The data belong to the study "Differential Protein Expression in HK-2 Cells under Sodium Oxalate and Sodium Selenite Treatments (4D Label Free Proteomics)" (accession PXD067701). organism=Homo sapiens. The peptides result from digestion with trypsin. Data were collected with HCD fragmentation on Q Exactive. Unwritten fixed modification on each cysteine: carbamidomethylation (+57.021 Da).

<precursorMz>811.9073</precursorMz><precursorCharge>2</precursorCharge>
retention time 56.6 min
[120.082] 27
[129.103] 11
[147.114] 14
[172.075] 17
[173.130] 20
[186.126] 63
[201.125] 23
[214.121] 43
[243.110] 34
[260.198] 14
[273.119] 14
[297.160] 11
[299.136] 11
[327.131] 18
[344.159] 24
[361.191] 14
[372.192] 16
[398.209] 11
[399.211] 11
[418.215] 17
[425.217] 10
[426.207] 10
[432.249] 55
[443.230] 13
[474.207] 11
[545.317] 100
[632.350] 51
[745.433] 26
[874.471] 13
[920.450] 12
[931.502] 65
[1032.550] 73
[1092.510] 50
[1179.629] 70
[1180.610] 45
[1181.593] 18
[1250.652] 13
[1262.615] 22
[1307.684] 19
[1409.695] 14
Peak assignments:
120.082: imm(F)
129.103: y1-H2O
147.114: y1
186.126: a2
214.121: b2
361.191: b3
418.215: b4
432.249: y4
1092.510: y10
1262.615: y12
1409.695: y13
Possible identities:
* NVFGIGDCTNLPTSK, secure
Elemental formula: C69H111N19O24S
Monoisotopic mass: 1621.7770 Da
Precursor mass error: +14.2 ppm
Matched intensity: 30%
Source protein: Sulfide:quinone oxidoreductase, mitochondrial (SQOR, Q9Y6N5)
Protein positions: 330-344
Measured neutral mass: 1621.800 Da
Specificity: one end was not made by the enzyme